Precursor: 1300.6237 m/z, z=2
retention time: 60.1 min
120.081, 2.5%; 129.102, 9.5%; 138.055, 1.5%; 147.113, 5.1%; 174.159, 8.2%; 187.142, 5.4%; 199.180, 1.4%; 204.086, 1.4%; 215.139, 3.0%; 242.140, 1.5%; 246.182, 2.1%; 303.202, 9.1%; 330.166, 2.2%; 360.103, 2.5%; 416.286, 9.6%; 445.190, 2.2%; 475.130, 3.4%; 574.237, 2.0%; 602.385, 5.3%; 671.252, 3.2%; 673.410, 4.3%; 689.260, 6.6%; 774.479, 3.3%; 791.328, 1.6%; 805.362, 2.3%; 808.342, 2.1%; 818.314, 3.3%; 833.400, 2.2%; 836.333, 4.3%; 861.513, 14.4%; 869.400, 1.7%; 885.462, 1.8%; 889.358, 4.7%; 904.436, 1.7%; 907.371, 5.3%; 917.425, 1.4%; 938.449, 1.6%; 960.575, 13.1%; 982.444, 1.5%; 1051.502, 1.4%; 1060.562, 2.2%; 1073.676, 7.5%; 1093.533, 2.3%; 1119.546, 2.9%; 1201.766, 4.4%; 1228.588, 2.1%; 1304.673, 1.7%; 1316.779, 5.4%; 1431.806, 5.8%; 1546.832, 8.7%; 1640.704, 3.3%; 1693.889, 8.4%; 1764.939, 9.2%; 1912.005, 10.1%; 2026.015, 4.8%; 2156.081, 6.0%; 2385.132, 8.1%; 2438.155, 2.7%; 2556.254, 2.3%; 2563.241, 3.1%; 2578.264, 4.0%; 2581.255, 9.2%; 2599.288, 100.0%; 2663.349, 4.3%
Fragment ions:
120.081	immonium F
129.102	y1-H2O+
147.113	y1+
187.142	a2+
215.139	b2+
246.182	y2+
303.202	y3+
330.166	b3+
360.103	DDE internal
416.286	y4+
445.190	b4+
475.130	DDED internal
574.237	b5+
602.385	y6+
671.252	b6-H2O+
689.260	b6+
774.479	y8+
818.314	b7-H2O+
836.333	b7+
861.513	y9+
889.358	b8-H2O+
907.371	b8+
960.575	y10+
1201.766	y12+
1316.779	y13+
1431.806	y14+
1546.832	y15+
1640.704	b14+
1693.889	y16+
1764.939	y17+
1912.005	y18+
2156.081	y20+
Peptide matches:
1. TLDDEDFAFDDDKIVSTASVLGVK (probable)
Chemical formula: C114H178N26O43
Share of listed intensity explained: 48%
Cleavages seen: 19 of 23
Neutral mass: 2599.233 Da

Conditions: Proteins were cut into peptides with trypsin.